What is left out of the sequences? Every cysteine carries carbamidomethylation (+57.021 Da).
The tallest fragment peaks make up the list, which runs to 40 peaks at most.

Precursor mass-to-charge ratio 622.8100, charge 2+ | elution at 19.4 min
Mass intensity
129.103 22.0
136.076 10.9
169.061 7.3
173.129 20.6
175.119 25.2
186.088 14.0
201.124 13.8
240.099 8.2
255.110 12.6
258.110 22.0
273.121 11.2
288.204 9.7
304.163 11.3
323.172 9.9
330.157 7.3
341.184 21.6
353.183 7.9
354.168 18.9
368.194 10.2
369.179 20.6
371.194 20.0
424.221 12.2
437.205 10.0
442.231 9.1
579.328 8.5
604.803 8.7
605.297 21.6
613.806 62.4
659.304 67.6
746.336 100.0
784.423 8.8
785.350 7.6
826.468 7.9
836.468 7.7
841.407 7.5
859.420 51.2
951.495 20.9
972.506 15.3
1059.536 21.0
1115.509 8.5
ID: QGSLLSPEEER
P(correct): 0.99
Also possible: -
Calculated mass: 1243.6044 Da
Intensity explained: 63%
Cleavages seen: 7 of 10
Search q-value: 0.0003
Source protein: Kinesin-like protein KIF7 (KIF7, Q2M1P5)
Protein positions: 1030-1040
Species: Homo sapiens
Ions assigned:
- b2-NH3, 169.06
- int. SL-CO, 173.13
- y1, 175.12
- b2, 186.09
- int. SL, 201.12
- b3-H2O, 255.11
- b3, 273.12
- y2, 304.16
- y5++, 330.16
- b4-H2O, 368.19
- b4-NH3, 369.18
- p-H2O++, 613.81
- y5, 659.30
- y6, 746.34
- y7-H2O, 841.41
- y7, 859.42
- y8, 972.51
- y9, 1059.54

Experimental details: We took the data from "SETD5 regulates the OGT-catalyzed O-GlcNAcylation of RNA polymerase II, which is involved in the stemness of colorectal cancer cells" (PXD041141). Source species: Homo sapiens. Sample conditions: strain: HEK293T; material: cells, anti-FLAG immunoprecipitate (SETD5 gel band); genotype: Flag-SETD5 and OGT overexpression; treatment: Thiamet-G (OGA inhibitor); extract: anti-FLAG immunoprecipitation, in-gel tryptic digest. Protease used: trypsin. MS/MS on Orbitrap Fusion Lumos, fragmentation by HCD.